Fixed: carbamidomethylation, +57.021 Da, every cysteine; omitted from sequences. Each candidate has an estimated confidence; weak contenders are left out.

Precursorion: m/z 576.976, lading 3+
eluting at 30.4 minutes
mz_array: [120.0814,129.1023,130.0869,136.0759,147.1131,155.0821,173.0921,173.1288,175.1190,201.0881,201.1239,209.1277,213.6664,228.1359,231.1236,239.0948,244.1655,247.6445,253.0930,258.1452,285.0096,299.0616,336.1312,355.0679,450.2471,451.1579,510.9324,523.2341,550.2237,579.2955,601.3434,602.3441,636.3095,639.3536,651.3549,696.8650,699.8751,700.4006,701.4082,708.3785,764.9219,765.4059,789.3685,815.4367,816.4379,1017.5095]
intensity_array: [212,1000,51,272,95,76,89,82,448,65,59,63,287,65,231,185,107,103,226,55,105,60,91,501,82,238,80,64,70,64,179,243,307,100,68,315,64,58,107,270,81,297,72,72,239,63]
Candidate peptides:
1. EALNKRPANVGEGFAR 0.99
Calculated monoisotopic mass: 1727.9067 Da
Measured neutral mass: 1727.906 Da
Peak identities: y1 (175.1190); y4 (450.2471); y5 (579.2955); y6 (636.3095); y10 (1017.5095); y12(2+) (651.3549); y13(2+) (708.3785); y14(2+) (764.9219); b2 (201.0881); y13-17(2+) (699.8751); a2 (173.0921); immonium F (120.0814)

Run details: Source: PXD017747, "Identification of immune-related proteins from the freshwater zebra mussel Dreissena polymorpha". Sample origin: Dreissena polymorpha. Enzyme: trypsin. Acquisition was done on Q Exactive HF.